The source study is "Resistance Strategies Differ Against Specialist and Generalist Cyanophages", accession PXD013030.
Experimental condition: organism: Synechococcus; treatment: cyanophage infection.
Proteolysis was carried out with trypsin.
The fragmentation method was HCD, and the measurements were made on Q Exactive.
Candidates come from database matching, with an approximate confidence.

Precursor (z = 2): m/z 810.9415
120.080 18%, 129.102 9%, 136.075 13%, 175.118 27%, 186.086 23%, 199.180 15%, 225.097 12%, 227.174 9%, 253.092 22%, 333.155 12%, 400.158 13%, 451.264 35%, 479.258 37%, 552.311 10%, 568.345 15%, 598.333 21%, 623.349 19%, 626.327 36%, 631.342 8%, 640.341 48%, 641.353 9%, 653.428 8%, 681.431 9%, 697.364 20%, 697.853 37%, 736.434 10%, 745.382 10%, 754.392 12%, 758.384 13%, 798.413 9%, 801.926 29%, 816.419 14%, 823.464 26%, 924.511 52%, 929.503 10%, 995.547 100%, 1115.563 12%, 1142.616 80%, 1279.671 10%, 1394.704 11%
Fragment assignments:
y9: 995.547
y10: 1142.616
y8: 924.511
y11++: 640.341
y12++: 697.853
b4: 479.258
b5: 626.327
y3: 451.264
p-H2O++: 801.926
y1: 175.118
y7: 823.464
internal DH: 253.092
a5: 598.333
b6: 697.364
y5: 623.349
immonium F: 120.080
a2: 199.180
immonium Y: 136.075
internal DHF: 400.158
y13++: 754.392
internal DH-CO: 225.097
y12: 1394.704
y6: 736.434
y4: 552.311
y11: 1279.671
b7: 798.413
b2: 227.174
Putative peptide: LLDHFATSIATYLR
Estimated probability: 99%
PTMs: none
Theoretical neutral mass: 1619.8671 Da
Intensity explained: 83%
Backbone bonds with an ion: 12 of 13
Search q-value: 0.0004
Residues whose order the peaks leave open: Y12-L13